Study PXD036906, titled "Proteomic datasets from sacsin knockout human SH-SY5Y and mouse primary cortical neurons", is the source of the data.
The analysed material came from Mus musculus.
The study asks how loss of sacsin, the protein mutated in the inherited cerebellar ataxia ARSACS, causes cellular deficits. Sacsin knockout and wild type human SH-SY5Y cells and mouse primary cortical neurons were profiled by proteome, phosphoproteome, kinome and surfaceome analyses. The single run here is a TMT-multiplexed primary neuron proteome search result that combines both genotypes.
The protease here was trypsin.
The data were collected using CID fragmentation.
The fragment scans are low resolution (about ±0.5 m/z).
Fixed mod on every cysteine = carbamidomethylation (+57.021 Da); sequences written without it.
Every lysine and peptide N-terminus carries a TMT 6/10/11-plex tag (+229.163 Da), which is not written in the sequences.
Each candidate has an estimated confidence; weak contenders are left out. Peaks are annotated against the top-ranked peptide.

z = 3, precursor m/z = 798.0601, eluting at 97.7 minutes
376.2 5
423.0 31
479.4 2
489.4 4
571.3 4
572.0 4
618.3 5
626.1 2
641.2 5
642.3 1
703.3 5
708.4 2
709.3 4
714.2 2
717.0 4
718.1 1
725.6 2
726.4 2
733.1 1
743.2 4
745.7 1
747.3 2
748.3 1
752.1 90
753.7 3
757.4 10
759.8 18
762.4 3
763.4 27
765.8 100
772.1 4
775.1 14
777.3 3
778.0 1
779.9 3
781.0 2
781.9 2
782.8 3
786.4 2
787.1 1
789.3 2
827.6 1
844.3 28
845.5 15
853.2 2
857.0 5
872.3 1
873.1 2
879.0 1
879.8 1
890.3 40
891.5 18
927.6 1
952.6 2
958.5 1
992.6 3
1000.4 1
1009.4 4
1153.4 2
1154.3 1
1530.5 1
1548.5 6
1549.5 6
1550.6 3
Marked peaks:
  376.2 y1 +K
  489.4 y2 +L
  618.3 y3 +E
  747.3 y4 +E
  844.3 y5 +P
  423.0 y5 2+
  479.4 y6 2+ +L
  571.3 y8 2+ +PS
  752.1 y11 2+ +PPS(ph)
  762.4 b5
  890.3 b6 +Q
  1548.5 b12
  775.1 b12 2+
  1153.4 b9-H3PO4
  709.3 b11-H2O 2+
  725.6 b12-H3PO4 2+
  748.3 y4 M+1
  845.5 y5 M+1
  891.5 b6 M+1
  1154.3 b9-H3PO4 M+1
  1549.5 b12 M+1
Best hit: ESSDNQPPS(ph)PSLPEELK (confident)
Elemental formula: C94[13C]8H165N22[15N]2O39P
Monoisotopic mass: 2391.1612 Da
Mass error: -1.2 ppm
Protein's organism: Mus musculus
Order not shown by the fragments: E1-N5, P7-S9, P10-S11